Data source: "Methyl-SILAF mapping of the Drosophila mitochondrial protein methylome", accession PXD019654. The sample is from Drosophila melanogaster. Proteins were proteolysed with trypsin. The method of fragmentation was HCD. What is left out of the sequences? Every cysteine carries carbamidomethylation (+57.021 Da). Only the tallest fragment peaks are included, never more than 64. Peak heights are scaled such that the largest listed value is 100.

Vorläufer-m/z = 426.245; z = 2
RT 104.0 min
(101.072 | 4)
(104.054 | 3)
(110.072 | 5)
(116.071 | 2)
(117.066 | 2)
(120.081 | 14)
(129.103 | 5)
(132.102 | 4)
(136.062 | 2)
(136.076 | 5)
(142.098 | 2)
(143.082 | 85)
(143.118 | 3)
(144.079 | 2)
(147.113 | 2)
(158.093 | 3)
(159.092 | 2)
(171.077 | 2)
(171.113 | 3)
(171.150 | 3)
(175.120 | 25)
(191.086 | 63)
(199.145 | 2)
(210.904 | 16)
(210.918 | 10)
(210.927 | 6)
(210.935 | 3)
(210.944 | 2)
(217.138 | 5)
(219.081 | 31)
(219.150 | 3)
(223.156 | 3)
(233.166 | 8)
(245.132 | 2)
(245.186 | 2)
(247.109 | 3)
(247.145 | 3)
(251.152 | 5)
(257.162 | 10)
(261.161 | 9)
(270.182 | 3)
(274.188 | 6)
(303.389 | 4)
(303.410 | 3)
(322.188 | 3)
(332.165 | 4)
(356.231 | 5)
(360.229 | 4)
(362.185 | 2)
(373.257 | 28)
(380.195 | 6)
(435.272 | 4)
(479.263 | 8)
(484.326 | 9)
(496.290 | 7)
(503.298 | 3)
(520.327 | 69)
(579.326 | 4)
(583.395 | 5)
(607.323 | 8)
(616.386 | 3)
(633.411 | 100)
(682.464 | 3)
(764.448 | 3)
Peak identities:
m/z 175.12: y1+
m/z 274.19: y2+
m/z 373.26: y3+
m/z 520.33: y4+
m/z 633.41: y5+
m/z 764.45: y6+
m/z 219.08: b2+
m/z 332.17: b3+
m/z 158.09: y1-NH3+
m/z 257.16: y2-NH3+
m/z 356.23: y3-NH3+
m/z 503.30: y4-NH3+
m/z 616.39: y5-NH3+
m/z 191.09: a2+
m/z 171.15: internal VV-CO
m/z 199.15: internal VV
m/z 217.14: internal ML-CO
m/z 219.15: internal FV-CO
m/z 233.17: internal LF-CO
m/z 245.13: internal ML
m/z 247.15: internal FV
m/z 261.16: internal LF
m/z 360.23: internal LFV
m/z 104.05: M immonium
m/z 120.08: F immonium
Candidates, best first:
#1 SMLFVVR | 99%
Formula: C39H66N10O9S
Calculated monoisotopic mass: 850.4735 Da
Explained intensity: 62%
Bonds covered: 6 of 6
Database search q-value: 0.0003
Measured neutral mass: 850.475 Da
Order not shown by the fragments: none